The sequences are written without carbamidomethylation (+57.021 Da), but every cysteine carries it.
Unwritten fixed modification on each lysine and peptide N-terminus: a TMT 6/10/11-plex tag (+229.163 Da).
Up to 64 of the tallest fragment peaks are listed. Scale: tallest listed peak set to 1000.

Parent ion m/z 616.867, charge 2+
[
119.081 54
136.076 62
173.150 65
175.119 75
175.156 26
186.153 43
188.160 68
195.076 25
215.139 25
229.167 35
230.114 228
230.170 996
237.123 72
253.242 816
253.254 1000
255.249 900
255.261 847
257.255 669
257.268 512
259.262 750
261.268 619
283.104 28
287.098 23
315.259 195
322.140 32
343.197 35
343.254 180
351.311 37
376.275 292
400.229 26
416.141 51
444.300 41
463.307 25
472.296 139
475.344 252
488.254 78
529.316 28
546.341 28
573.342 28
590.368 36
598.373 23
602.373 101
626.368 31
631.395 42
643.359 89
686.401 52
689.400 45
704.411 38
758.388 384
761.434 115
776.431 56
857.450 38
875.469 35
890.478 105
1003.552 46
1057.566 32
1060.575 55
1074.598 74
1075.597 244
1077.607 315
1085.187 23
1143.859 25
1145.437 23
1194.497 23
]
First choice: IEGNDVK
Estimated confidence: 0.99
Chemical formula: C48[13C]8H95N11[15N]2O17
Calculated mass: 1231.7178 Da
Matched intensity: 26%
Source protein: Calcium-transporting ATPase (MGAL_10B034809, A0A8B6G4E0)
Position in protein: 372-378
Residues whose order the peaks leave open: none
Fragment matches: 230.17 is tag ion, 315.26 is a1, 343.25 is b1, 376.28 is y1, 444.30 is a2, 472.30 is b2, 475.34 is y2, 529.32 is b3, 573.34 is y3-17, 590.37 is y3, 643.36 is b4, 686.40 is y4-18, 704.41 is y4, 758.39 is b5, 761.43 is y5, 857.45 is b6, 890.48 is y6

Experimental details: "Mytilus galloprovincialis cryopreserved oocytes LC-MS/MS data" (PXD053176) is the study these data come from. The specimen is from Mytilus galloprovincialis. Sample details: material: oocytes; multiplexed conditions: seawater control, DMSO 1.5 M, ethylene glycol 1.5 M, each cryoprotectant with flash freezing or monitored slow freezing; fraction: 2. Cleavage enzyme: trypsin. Acquired on LTQ Orbitrap Elite.